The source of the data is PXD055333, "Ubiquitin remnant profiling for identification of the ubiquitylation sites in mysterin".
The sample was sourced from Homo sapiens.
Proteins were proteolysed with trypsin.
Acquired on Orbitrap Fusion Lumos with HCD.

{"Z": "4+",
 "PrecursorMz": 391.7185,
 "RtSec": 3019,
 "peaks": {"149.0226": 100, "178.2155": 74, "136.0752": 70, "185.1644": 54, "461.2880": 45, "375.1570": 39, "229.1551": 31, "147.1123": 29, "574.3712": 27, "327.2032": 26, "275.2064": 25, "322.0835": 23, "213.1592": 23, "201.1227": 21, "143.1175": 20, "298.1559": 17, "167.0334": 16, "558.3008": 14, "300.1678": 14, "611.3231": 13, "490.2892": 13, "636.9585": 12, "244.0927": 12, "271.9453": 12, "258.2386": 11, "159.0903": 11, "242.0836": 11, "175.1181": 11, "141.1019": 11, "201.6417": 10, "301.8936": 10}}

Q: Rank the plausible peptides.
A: VINEEYK(+114.04)IWKK 0.99

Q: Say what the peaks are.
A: 136.0752: immonium Y; 147.1123: y1; 159.0903: immonium W; 185.1644: a2; 213.1592: b2; 244.0927: internal NE; 275.2064: y2; 300.1678: internal IW; 327.2032: b3; 461.2880: y3; 490.2892: y6^2; 574.3712: y4